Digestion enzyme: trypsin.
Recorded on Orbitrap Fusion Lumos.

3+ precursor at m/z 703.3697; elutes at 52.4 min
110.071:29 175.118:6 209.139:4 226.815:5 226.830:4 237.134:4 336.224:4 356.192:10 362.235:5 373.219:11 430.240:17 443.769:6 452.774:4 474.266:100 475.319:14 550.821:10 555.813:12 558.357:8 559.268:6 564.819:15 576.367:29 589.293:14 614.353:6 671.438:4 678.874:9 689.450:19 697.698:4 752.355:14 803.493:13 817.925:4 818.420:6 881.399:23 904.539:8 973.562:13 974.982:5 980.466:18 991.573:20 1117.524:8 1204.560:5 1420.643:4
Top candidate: [TMTpro]-GITINTSHVEYDTPTR
Confidence: 99%
Not ruled out: none found
Modifications: a TMTpro tag on the N-terminus | Chemical formula: C85[13C]7H147N23[15N]2O31 | Precursor error: +0.1 ppm | Matched intensity: 88% | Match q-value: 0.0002 | Observed mass: 2107.087 Da | Order not fixed by the main ion series: P14-T15
Peaks accounted for: 110.071 [immonium H] | 175.118 [y(1)] | 209.139 [int. HV-CO] | 237.134 [int. HV] | 356.192 [y(3)-NH3] | 362.235 [b(1)] | 373.219 [y(3)] | 474.266 [y(4)] | 475.319 [b(2)] | 555.813 [b(8)-H2O 2+] | 558.357 [b(3)-H2O] | 559.268 [y(9) 2+] | 564.819 [b(8) 2+] | 576.367 [b(3)] | 589.293 [y(5)] | 614.353 [b(9) 2+] | 671.438 [b(4)-H2O] | 678.874 [b(10) 2+] | 689.450 [b(4)] | 697.698 [parent-NH3 3+] | 752.355 [y(6)] | 803.493 [b(5)] | 817.925 [b(12) 2+] | 818.420 [b(12) 2+ M+1] | 881.399 [y(7)] | 904.539 [b(6)] | 973.562 [b(7)-H2O] | 980.466 [y(8)] | 991.573 [b(7)] | 1117.524 [y(9)] | 1204.560 [y(10)]